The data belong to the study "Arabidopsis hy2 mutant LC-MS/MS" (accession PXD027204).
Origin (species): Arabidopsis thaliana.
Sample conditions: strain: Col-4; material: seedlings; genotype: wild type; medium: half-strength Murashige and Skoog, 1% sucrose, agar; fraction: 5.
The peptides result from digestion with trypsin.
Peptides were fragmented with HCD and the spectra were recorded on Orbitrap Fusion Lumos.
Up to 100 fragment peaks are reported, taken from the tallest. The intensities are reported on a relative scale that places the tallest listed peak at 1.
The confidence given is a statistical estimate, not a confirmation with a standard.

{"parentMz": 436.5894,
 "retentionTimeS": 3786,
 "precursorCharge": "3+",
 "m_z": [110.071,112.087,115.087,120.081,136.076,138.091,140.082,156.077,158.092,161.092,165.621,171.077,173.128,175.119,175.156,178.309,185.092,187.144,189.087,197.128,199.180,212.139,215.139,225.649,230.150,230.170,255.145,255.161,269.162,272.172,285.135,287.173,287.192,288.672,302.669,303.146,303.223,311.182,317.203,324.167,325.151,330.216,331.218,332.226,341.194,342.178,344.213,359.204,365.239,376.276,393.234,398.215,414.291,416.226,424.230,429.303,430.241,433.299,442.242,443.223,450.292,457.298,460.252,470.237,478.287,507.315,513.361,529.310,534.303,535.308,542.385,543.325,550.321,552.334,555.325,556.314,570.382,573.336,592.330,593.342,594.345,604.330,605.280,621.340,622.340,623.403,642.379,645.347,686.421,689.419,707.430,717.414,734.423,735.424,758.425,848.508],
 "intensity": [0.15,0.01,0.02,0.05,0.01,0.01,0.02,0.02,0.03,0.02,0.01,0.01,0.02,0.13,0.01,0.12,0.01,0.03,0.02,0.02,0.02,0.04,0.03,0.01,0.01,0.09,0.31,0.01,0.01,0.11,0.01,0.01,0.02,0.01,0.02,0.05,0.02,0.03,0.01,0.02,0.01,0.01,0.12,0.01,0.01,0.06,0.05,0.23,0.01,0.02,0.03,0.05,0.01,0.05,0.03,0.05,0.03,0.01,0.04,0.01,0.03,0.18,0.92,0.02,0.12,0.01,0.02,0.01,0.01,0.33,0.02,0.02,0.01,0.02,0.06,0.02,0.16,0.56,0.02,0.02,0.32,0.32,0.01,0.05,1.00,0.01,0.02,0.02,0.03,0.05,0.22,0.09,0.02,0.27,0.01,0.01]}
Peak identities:
175.119 → y1
272.172 → y2
359.204 → y3
460.252 → y4
573.336 → y5
287.173 → y5^2+
686.421 → y6
331.218 → b1
478.287 → b2
535.308 → b3
622.340 → b4
735.424 → b5
848.508 → b6
158.092 → y1-NH3
255.145 → y2-NH3
341.194 → y3-H2O
342.178 → y3-NH3
442.242 → y4-H2O
443.223 → y4-NH3
555.325 → y5-H2O
556.314 → y5-NH3
604.330 → b4-H2O
717.414 → b5-H2O
303.223 → a1
450.292 → a2
507.315 → a3
594.345 → a4
707.430 → a5
161.092 → internal-TS-CO
171.077 → internal-TS-H2O
185.092 → internal-SP
187.144 → internal-IT-CO
189.087 → internal-TS
197.128 → internal-IT-H2O
215.139 → internal-IT
112.087 → imm. R-NH3
120.081 → imm. F
230.170 → cleaved tag
Candidates:
1. [+229.1629]-TFGSIITSPR (99%)
Mass error: +1.2 ppm | Share of listed intensity explained: 76% | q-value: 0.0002 | Neutral mass: 1306.746 Da